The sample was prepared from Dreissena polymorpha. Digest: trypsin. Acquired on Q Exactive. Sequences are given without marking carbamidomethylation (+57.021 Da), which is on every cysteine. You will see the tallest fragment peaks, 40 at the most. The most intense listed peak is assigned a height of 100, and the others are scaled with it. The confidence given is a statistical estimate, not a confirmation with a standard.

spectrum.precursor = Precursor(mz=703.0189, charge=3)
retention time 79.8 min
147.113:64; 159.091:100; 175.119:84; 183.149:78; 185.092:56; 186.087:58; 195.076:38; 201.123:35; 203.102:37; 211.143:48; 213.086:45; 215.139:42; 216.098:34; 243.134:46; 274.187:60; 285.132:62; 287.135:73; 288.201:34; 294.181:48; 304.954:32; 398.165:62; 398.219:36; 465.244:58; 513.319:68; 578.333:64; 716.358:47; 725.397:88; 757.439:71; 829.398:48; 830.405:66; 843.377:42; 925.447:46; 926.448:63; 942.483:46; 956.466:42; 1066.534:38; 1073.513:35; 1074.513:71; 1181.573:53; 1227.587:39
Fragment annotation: 147.113 [y1 +K], 294.181 [y2 +F], 465.244 [y4 +GN], 578.333 [y5 +L], 725.397 [y6 +F], 1066.534 [y9 +FGH], 1181.573 [y10 +D], 716.358 [y12 2+ +HI], 213.086 [b2-H2O], 398.165 [b4-H2O], 1227.587 [b11-H2O], 203.102 [a2], 287.135 [TGQ internal], 398.219 [LFH internal]
Candidate: ETGQLFHIDFGHFLGNFK (confidence 90%)
Modifications: none | Formula: C100H139N25O26 | Mass error: +1.2 ppm | Share of listed intensity explained: 35% | Bond coverage: 8 of 17 | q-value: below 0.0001 | Taxon: Dreissena polymorpha | Residues whose order the peaks leave open: E1-F6, H7-I8, F10-H12, G15-N16